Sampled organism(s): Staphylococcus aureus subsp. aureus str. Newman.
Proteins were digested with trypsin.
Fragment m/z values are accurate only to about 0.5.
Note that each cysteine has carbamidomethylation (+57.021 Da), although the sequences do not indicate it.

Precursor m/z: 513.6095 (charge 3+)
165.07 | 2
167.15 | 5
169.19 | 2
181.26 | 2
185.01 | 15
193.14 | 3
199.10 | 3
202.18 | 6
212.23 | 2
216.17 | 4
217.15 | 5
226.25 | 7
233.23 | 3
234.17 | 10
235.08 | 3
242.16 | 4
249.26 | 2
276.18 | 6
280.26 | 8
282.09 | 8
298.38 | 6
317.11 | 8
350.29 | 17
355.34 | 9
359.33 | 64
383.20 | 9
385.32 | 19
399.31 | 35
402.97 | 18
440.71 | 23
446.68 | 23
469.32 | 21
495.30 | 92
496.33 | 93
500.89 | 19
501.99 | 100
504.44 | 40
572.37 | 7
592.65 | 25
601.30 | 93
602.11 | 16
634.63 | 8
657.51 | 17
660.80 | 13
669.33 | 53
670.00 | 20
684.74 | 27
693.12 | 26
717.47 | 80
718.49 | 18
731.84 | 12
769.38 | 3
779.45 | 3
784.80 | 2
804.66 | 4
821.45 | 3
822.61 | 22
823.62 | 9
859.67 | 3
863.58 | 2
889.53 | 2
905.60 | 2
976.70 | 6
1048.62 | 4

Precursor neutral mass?
By the relation M = (m/z − 1.00728) × 3, M is 1537.807 Da.

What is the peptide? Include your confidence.
  SNK[+8.0142]YANK[+8.0142]PAEGHAK[+8.0142]	high, 99%

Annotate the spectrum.
226.25 = y(2); 717.47 = y(7); 359.33 = y(7)++; 601.30 = y(11)++; 446.68 = y(12)+++; 202.18 = b(2); 572.37 = b(5); 822.61 = b(7); 657.51 = b(12)++; 693.12 = b(13)++; 350.29 = y(7)-H2O++; 185.01 = b(2)-NH3; 402.97 = b(7)-H2O++; 669.33 = y(12)++ or b(6)-NH3; 718.49 = y(7) isotope; 823.62 = b(7) isotope

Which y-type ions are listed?
y2, y7, y11 and y12.

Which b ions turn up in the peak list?
b2, b5, b7, b12 and b13.

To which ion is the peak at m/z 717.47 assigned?
The ion y(7) accounts for m/z 717.47: the last 7 residues (PAEGHAK), charge 1+.